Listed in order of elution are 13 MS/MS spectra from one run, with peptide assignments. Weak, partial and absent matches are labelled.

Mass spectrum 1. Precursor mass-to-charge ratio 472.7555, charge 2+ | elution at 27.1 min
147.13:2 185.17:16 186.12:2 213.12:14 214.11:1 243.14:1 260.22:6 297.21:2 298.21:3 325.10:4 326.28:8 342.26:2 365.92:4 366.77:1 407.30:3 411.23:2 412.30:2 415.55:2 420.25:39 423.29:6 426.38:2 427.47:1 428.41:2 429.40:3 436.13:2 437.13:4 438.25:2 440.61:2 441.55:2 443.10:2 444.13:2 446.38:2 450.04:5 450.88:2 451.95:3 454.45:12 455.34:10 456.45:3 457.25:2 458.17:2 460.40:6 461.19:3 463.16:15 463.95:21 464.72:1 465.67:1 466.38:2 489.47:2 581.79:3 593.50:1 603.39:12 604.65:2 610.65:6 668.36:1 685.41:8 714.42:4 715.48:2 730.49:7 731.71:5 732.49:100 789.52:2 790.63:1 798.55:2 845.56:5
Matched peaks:
a2: 185.17
b2: 213.12
y2: 260.22
b3: 342.26
y7++: 423.29
parent-H2O++: 463.95
y5: 603.39
b6: 685.41
y6-H2O: 714.42
y6: 732.49
b7: 798.55
y7: 845.56
Interpretation: VIENNDLK
Chance of being right: 99%
PTMs: none | Precursor mass error: -1.1 ppm | Backbone bonds with an ion: 5 of 7 | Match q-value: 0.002 | Order taken from the database: N4-D6

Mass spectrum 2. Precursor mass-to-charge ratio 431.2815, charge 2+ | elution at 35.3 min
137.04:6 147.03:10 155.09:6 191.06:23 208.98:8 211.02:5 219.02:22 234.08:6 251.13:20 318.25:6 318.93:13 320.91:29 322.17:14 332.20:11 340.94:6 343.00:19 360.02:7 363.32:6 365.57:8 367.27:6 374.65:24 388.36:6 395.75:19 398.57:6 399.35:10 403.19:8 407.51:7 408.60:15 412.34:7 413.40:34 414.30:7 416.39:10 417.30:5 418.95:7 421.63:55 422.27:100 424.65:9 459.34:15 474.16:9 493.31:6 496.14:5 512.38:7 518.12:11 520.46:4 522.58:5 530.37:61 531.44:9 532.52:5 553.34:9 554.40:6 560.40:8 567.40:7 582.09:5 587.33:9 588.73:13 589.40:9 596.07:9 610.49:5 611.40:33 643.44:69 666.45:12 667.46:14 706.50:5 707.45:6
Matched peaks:
y1: 147.03
a2: 191.06
b2: 219.02
b3: 332.20
y3: 388.36
y7++: 395.75
b4: 403.19
parent-H2O++: 422.27
y4: 459.34
b5: 474.16
y5-H2O: 512.38
y5: 530.37
y5 isotope: 531.44
b6: 587.33
y6: 643.44
Interpretation: AFIAAIKK
Chance of being right: 99%
PTMs: none | Precursor mass error: +0.1 ppm | Backbone bonds with an ion: 7 of 7 | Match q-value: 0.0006 | Order taken from the database: none

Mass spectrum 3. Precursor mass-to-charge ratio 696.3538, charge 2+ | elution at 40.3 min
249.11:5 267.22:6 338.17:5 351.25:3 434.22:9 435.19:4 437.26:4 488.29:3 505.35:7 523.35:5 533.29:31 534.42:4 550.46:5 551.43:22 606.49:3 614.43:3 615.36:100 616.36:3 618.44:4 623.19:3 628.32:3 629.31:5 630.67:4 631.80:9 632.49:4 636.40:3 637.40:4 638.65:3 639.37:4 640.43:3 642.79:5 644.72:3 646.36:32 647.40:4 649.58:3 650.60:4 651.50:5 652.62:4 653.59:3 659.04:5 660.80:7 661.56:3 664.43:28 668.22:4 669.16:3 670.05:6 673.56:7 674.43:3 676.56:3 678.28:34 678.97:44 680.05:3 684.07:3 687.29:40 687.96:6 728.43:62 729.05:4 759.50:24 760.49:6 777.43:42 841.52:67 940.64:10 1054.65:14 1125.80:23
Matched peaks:
b2-H2O: 249.11
b2: 267.22
b3: 338.17
b4-H2O: 434.22
a5: 523.35
b5-H2O: 533.29
b5: 551.43
y5: 615.36
y5 isotope: 616.36
y11++: 631.80
a6: 636.40
b6-H2O: 646.36
b6: 664.43
parent-H2O++: 687.29
y6: 728.43
b7-H2O: 759.50
b7: 777.43
y7: 841.52
y8: 940.64
y9: 1054.65
y10: 1125.80
Interpretation: EHANVILPNNDR
Chance of being right: 99%
PTMs: none | Precursor mass error: -1.6 ppm | Backbone bonds with an ion: 7 of 11 | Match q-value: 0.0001 | Order taken from the database: P8-R12

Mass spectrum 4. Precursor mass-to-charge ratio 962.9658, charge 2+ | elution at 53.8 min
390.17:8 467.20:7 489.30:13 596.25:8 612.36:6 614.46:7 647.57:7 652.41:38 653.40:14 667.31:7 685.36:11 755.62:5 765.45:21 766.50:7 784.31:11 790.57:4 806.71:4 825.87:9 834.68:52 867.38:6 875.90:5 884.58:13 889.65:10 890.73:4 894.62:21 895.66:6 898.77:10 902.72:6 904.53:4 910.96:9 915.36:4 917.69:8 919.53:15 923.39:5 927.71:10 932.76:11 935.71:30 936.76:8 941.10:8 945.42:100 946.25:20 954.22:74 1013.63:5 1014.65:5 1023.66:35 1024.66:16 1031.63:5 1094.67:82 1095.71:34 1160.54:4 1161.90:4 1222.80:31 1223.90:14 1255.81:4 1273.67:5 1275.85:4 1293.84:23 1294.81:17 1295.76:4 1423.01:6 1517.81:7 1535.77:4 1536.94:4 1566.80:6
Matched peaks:
y4: 489.30
b6-H2O: 614.46
y11++: 647.57
y5: 652.41
y5 isotope: 653.40
b7-H2O: 685.36
y13++: 755.62
y6: 765.45
y6 isotope: 766.50
y14++: 784.31
y15++: 834.68
b9-H2O: 884.58
y16-H2O++: 889.65
y7: 894.62
y7 isotope: 895.66
y16++: 898.77
parent-H2O++: 954.22
b10-H2O: 1013.63
b10-NH3: 1014.65
y8: 1023.66
y8 isotope: 1024.66
b10: 1031.63
y9: 1094.67
y9 isotope: 1095.71
b11: 1160.54
y10: 1222.80
y10 isotope: 1223.90
b12-H2O: 1255.81
b12: 1273.67
y11-H2O: 1275.85
y11: 1293.84
y11 isotope: 1294.81
b14-H2O: 1517.81
b14: 1535.77
b14 isotope: 1536.94
y14: 1566.80
Interpretation: EQTGSEAKAEEIYVNTR
Chance of being right: 99%
PTMs: none | Precursor mass error: -0.2 ppm | Backbone bonds with an ion: 13 of 16 | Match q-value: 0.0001 | Order taken from the database: S5-E6, N15-R17

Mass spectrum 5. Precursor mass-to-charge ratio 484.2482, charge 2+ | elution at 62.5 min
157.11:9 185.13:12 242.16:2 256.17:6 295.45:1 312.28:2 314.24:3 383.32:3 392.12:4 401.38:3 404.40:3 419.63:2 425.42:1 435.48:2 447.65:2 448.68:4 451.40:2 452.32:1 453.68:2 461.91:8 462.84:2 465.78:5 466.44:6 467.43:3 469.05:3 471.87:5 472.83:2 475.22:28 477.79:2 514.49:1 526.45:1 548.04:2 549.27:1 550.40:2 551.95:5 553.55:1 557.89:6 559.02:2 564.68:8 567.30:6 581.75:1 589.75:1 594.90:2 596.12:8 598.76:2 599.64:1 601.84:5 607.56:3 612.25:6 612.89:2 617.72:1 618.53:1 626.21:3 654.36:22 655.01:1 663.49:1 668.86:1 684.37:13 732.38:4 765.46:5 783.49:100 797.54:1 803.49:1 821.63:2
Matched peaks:
a2: 157.11
b2: 185.13
b3: 314.24
b4: 401.38
y3: 404.40
parent-H2O++: 475.22
y4: 567.30
y5: 654.36
b6-H2O: 732.38
y6-H2O: 765.46
y6: 783.49
Interpretation: AIESYWAK
Chance of being right: 99%
PTMs: none | Precursor mass error: +0.8 ppm | Backbone bonds with an ion: 4 of 7 | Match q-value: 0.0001 | Order taken from the database: A1-I2, W6-K8

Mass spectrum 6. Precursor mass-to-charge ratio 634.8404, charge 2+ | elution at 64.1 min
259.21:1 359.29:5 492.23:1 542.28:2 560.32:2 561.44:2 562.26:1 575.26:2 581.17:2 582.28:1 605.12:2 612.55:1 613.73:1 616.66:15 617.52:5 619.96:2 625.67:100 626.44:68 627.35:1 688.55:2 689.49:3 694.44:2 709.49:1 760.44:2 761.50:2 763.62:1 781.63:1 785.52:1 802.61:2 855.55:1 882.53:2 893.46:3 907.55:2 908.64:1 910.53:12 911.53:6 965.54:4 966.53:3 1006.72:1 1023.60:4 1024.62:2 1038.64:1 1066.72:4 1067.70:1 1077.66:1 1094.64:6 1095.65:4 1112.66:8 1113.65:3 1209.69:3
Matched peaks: no ion series assigned
Interpretation: no confident match

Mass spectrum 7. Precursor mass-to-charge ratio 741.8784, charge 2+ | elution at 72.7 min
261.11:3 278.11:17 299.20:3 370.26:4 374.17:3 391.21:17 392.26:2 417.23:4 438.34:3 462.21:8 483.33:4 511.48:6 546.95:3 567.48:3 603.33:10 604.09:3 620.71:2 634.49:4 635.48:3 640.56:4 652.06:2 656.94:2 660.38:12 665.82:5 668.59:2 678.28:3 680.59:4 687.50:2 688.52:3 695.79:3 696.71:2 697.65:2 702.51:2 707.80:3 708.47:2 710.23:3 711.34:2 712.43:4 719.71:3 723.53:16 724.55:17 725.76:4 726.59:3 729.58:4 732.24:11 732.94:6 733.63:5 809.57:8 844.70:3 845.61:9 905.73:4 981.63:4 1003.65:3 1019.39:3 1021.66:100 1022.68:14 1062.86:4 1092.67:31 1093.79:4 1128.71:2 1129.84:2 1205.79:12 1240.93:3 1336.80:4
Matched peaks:
b2-NH3: 261.11
b2: 278.11
b3-NH3: 374.17
b3: 391.21
b3 isotope: 392.26
y3: 438.34
b4: 462.21
y8++: 511.48
y9++: 546.95
y4: 567.48
y10++: 603.33
y5: 680.59
y6: 809.57
y8-H2O: 1003.65
y8: 1021.66
y8 isotope: 1022.68
y9: 1092.67
y9 isotope: 1093.79
y10: 1205.79
b11: 1336.80
Interpretation: YNLAPDELEKYK
Chance of being right: 99%
PTMs: none | Precursor mass error: +1.4 ppm | Backbone bonds with an ion: 8 of 11 | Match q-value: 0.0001 | Order taken from the database: Y1-N2, P5-D6, K10-Y11

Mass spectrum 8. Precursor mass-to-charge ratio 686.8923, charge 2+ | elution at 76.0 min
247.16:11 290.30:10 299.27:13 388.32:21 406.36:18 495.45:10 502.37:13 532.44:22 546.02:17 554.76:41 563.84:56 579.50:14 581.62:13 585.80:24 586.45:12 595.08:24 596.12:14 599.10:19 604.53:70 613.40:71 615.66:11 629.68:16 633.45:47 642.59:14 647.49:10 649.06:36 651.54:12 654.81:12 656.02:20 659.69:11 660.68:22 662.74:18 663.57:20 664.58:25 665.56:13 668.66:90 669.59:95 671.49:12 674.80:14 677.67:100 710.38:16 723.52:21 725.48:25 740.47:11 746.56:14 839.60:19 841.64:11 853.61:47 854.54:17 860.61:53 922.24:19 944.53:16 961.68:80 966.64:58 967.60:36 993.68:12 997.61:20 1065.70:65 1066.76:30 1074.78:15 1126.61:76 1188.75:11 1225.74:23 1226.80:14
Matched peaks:
b3: 299.27
b5-H2O: 495.45
y5: 532.44
y11++: 595.08
y6: 633.45
parent-H2O++: 677.67
b7-NH3: 723.52
b7: 740.47
y7: 746.56
b8: 841.64
y8: 860.61
y9-NH3: 944.53
y9: 961.68
y10: 1074.78
y11: 1188.75
Interpretation: IANLTNLTSNAIK
Chance of being right: 99%
PTMs: none | Precursor mass error: -1.6 ppm | Backbone bonds with an ion: 7 of 12 | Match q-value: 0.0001 | Order taken from the database: I1-A2, S9-K13

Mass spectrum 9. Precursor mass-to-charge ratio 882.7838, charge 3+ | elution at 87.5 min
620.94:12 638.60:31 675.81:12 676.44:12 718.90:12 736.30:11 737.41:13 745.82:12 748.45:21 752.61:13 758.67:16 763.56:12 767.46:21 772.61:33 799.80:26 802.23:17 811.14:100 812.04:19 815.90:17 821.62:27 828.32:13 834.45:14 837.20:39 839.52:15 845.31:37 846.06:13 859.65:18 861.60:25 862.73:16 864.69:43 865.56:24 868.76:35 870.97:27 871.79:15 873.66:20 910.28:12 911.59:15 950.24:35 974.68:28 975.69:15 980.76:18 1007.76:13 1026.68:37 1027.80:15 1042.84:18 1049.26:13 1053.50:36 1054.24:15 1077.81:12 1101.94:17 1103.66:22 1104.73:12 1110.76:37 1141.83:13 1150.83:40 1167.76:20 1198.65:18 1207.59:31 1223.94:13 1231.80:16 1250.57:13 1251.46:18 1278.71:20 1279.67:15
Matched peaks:
y11++: 620.94
y7: 748.45
b13++: 772.61
y14++: 811.14
b14++: 837.20
y22+++: 845.31
y8: 861.60
y8 isotope: 862.73
y15++: 868.76
b8: 911.59
b16++: 950.24
y9: 974.68
y9 isotope: 975.69
b9: 1026.68
b9 isotope: 1027.80
b18++: 1042.84
y18++: 1053.50
y10: 1103.66
y10 isotope: 1104.73
y19++: 1110.76
b20++: 1150.83
b21++: 1207.59
y21++: 1231.80
b11: 1278.71
b11 isotope: 1279.67
Interpretation: IAELDKQIDHDQHELLNASELSK
Chance of being right: 99%
PTMs: none | Precursor mass error: -0.0 ppm | Backbone bonds with an ion: 15 of 22 | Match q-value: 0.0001 | Order taken from the database: E3-L4, K6-I8, H10-D11, N17-A18, S19-E20, S22-K23

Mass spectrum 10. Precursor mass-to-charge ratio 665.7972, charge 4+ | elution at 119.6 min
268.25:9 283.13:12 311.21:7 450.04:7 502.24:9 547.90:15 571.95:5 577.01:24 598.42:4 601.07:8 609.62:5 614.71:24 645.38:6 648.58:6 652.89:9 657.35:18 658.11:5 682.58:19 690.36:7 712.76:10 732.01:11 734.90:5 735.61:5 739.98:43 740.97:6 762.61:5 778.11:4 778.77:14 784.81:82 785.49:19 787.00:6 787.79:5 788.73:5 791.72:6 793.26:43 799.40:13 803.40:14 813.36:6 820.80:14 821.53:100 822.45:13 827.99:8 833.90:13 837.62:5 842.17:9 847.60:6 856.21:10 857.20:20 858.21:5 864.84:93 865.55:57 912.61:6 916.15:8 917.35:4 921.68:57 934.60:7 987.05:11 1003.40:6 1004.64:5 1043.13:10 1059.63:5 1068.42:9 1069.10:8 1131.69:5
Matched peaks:
a2: 283.13
b2: 311.21
b5: 690.36
b11++: 732.01
b6-H2O: 803.40
y13++: 820.80
b6: 821.53
b6 isotope: 822.45
y7-H2O: 865.55
b7: 934.60
b8-H2O: 1003.40
Interpretation: YFTDYMLSYDYDAEKGWHDLK
Chance of being right: 90%
PTMs: none | Precursor mass error: +0.7 ppm | Backbone bonds with an ion: 6 of 20 | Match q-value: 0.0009 | Order taken from the database: Y1-F2, T3-Y5, Y9-Y11, D12-K21

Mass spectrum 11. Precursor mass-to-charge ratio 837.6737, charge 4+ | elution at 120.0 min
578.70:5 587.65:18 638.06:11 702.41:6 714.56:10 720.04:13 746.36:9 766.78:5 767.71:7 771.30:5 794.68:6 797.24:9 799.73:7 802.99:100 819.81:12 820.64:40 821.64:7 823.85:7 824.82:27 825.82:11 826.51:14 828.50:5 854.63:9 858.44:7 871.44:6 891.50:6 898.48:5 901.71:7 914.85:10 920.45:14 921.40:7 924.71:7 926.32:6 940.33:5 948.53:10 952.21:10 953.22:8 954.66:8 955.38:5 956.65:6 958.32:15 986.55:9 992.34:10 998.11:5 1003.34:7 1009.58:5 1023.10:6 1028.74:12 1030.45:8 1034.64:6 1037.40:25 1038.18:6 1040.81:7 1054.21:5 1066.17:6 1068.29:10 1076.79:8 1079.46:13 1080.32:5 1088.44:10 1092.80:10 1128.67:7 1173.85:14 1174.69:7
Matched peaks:
y10++: 587.65
y11++: 638.06
y6: 714.56
y14++: 794.68
y21-H2O+++: 820.64
b8: 871.44
y8: 948.53
b18-H2O++: 1028.74
y9: 1076.79
b19++: 1088.44
y10: 1173.85
y10 isotope: 1174.69
Interpretation: DNQTIDAIPVRNEMYQGQTPQSFNINLLK
Chance of being right: 90%
PTMs: none | Precursor mass error: +1.2 ppm | Backbone bonds with an ion: 7 of 28 | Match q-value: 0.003 | Order taken from the database: D1-I8, P9-Y15, Q16-Q18, S22-F23, N24-K29

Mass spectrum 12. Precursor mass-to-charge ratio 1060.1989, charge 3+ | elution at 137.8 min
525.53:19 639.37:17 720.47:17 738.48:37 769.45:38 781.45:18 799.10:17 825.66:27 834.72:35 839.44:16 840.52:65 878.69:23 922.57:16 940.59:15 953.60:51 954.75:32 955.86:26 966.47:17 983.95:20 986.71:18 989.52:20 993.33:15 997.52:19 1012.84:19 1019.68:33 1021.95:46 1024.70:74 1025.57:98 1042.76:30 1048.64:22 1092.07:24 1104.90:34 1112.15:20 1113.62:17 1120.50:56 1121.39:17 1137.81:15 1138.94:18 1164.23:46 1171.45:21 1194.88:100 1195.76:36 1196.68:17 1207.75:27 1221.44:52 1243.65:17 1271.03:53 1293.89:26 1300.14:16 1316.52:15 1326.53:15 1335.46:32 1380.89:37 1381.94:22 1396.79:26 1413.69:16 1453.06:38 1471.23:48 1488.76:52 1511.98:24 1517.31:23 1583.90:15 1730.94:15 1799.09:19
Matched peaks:
y5: 525.53
b6: 639.37
b7-H2O: 720.47
b7: 738.48
y7: 769.45
b16++: 799.10
b17-H2O++: 825.66
b17++: 834.72
b8: 839.44
y8: 840.52
b9-H2O: 922.57
b9: 940.59
y9: 953.60
y9 isotope: 954.75
y20++: 986.71
b20++: 993.33
b10: 997.52
b21-H2O++: 1012.84
b21++: 1021.95
y10: 1024.70
b23-H2O++: 1104.90
b23++: 1113.62
y23++: 1120.50
y11: 1137.81
y12: 1194.88
y12 isotope: 1195.76
b12: 1207.75
y25++: 1221.44
y26++: 1271.03
y13: 1293.89
y27-H2O++: 1326.53
y27++: 1335.46
y14: 1380.89
y14 isotope: 1381.94
y29++: 1413.69
b29++: 1453.06
y30++: 1471.23
y15: 1511.98
b18: 1799.09
Interpretation: HTDGVEVTTGPLGQGFAMSVGLALAEDHLAGK
Chance of being right: 99%
PTMs: none | Precursor mass error: -0.5 ppm | Backbone bonds with an ion: 21 of 31 | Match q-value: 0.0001 | Order taken from the database: H1-T2, G4-V5, P11-L12, G13-F16, E26-D27, H28-L29, A30-K32

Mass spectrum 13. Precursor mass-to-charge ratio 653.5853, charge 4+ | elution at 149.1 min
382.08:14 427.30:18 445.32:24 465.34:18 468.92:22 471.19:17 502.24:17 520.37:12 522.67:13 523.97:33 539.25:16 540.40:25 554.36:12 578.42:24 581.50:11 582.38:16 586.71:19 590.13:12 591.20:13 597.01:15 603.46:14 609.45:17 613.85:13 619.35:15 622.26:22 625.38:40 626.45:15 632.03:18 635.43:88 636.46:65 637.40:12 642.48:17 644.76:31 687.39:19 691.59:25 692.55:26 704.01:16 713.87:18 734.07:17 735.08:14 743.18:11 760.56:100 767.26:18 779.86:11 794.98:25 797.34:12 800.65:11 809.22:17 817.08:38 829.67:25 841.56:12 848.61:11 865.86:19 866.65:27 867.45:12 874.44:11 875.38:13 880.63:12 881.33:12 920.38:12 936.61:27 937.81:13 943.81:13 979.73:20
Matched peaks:
y6: 692.55
y12++: 704.01
y13++: 760.56
y14++: 817.08
b7-H2O: 848.61
b7: 866.65
y8: 936.61
y8 isotope: 937.81
b8: 979.73
Interpretation: EYLPFESLILDLNQPFDVTETK
Chance of being right: 90%
PTMs: none | Precursor mass error: +0.6 ppm | Backbone bonds with an ion: 6 of 21 | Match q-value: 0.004 | Order taken from the database: E1-S7, D11-Q14, P15-F16, D17-K22

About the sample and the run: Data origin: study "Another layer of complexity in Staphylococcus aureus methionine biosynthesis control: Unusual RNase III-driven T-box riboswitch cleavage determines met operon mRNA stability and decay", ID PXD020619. The sample derives from Staphylococcus aureus subsp. aureus str. Newman. Enzymatic digestion was performed using trypsin. Ion dissociation was performed by CID. Fragment m/z values are accurate only to about 0.5.